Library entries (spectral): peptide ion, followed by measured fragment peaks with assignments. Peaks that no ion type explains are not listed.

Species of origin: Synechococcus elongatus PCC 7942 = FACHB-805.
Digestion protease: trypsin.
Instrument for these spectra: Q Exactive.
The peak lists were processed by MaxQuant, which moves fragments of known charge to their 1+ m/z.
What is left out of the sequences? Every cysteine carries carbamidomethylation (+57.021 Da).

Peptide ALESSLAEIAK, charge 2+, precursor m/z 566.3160
129.102 4 y1-H2O
130.086 4 y1-NH3
147.112 4 y1
157.133 100 a2
185.128 44 b2
200.138 2 y2-H2O
201.087 5 internal AE
201.123 5 y2-NH3
215.139 6 internal LE-CO
218.149 9 y2
243.133 4 internal LE
272.161 1 internal SLA
314.172 8 b3
331.232 9 y3
385.208 2 internal AEIA
401.201 4 b4
460.278 5 y4
470.223 5 b5-H2O
488.233 3 b5
531.311 16 y5
644.394 7 y6
731.432 4 y7
818.463 19 y8
929.489 3 y9-H2O
947.500 23 y9
Posterior probability: 99%

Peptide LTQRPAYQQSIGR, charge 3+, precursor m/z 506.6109
112.087 16 immonium R-NH3
136.076 100 immonium Y
141.102 6 internal PA-CO
143.118 34 internal IG-CO
158.093 16 y1-NH3
169.098 5 internal PA
171.113 8 internal IG
175.119 41 y1
187.144 33 a2
197.129 5 b2-H2O
215.115 9 y2-NH3
215.139 16 b2
230.113 5 internal TQ
232.140 19 y2
258.145 6 internal SIG
285.167 10 internal QR
345.224 11 y3
386.213 10 internal TQR
432.256 60 y4
543.291 13 y5-NH3
560.307 41 y5
667.393 15 b6
688.376 9 y6
830.451 23 b7
958.507 5 b8
1019.539 11 y9
1173.585 5 b10
Posterior probability: 99%

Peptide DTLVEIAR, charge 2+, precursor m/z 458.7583
158.092 8 y1-NH3
175.119 41 y1
185.164 22 internal LV-CO
189.087 56 a2
199.072 27 b2-H2O
213.160 7 internal LV
215.138 8 internal TL
217.083 31 b2
229.131 5 y2-NH3
312.155 24 b3-H2O
330.166 13 b3
342.205 6 y6-NH3^2
359.239 34 y3
488.282 98 y4
587.351 100 y5
700.433 44 y6
Posterior probability: 99%

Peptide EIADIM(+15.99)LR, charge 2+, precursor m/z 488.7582
175.119 20 y1
215.139 100 a2
225.123 7 b2-H2O
243.134 8 b2
288.202 17 y2
371.240 12 y3-CH4SO
411.187 4 b4-H2O
435.238 16 y3
484.325 25 y4-CH4SO
548.323 36 y4
599.353 21 y5-CH4SO
663.351 31 y5
670.388 61 y6-CH4SO
734.389 39 y6
Posterior probability: 99%